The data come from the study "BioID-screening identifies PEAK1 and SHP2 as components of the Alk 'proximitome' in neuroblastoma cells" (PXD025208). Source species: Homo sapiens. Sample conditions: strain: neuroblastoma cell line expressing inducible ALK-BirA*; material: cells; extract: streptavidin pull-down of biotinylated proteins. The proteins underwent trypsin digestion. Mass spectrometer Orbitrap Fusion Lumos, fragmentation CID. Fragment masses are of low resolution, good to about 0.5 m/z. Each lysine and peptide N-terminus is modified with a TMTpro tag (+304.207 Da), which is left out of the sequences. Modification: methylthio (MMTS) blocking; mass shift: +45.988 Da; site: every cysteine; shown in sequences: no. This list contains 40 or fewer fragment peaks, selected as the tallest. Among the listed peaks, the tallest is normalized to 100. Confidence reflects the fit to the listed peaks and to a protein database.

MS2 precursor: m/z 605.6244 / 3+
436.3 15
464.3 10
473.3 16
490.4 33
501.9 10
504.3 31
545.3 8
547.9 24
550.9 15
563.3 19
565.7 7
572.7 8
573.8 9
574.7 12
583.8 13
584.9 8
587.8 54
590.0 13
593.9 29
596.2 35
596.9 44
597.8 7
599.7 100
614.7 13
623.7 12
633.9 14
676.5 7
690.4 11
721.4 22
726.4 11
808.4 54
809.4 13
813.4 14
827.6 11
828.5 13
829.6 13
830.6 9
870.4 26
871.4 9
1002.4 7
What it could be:
1. SGNYSGHSDGISSSR - 0.99
Mods: only the fixed ones
Chemical formula: C67[13C]7H116N22[15N]2O29
Calculated monoisotopic mass: 1813.8516 Da
Mass error: -0.1 ppm
Protein: Rho GTPase-activating protein 21 (ARHGAP21, Q5T5U3)
Residues: 348-362
Organism: Homo sapiens
Residues the ladder does not order: S1-N3, D9-G10, S12-R15
Ion assignments: 436.3 = y4+, 464.3 = y9-H2O++, 473.3 = y9++, 501.9 = y10++, 504.3 = b7++, 545.3 = b3-H2O+ or y11++, 547.9 = b8++, 563.3 = b3+, 599.7 = precursor-H2O+++, 633.9 = b10++, 690.4 = b11++, 721.4 = y7+, 726.4 = b4+, 808.4 = y8+, 809.4 = y8+ 13C, 813.4 = b5+, 870.4 = b6+, 871.4 = b6+ 13C, 1002.4 = y10+